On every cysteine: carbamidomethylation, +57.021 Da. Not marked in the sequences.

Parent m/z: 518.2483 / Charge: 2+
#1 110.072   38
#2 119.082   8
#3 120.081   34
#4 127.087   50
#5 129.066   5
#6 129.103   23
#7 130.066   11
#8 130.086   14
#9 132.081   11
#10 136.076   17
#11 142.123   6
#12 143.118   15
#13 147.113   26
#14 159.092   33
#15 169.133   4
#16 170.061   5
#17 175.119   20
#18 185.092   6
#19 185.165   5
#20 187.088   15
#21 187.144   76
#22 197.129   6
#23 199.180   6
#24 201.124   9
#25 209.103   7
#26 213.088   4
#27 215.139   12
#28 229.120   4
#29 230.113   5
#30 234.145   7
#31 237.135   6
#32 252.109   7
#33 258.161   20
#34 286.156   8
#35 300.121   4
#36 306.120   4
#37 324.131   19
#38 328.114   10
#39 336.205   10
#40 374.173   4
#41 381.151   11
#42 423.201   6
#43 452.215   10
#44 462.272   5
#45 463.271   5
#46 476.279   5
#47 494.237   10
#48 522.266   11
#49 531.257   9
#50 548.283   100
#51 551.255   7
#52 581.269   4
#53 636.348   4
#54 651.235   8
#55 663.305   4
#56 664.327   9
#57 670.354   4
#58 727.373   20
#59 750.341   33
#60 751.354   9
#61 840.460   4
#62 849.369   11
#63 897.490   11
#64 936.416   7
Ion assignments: [(548.28, "y4"), (120.08, "imm(F)"), (750.34, "y6"), (159.09, "imm(W)"), (175.12, "y1"), (258.16, "a2"), (531.26, "y4-NH3"), (286.16, "b2"), (936.42, "y7"), (663.31, "y5"), (374.17, "internal-PFE"), (300.12, "internal-SDP")]
Proposed sequence: VWSDPFER - 99%
Calculated monoisotopic mass: 1034.4821 Da
Explained intensity: 31%
Bonds covered: 5 of 7
Protein match: Small integral membrane protein 20 (A0A8R2AFU9)
Position in protein: 61-68
Protein's organism: Bombyx mori
Measured neutral mass: 1034.482 Da

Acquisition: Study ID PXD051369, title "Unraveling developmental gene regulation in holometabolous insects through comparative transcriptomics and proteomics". The sample was prepared from Bombyx mori. Sample conditions: material: whole animal; time: egg, freshly laid (white); stage: egg. Protein cleavage by trypsin. Acquisition: HCD on Orbitrap Exploris 480.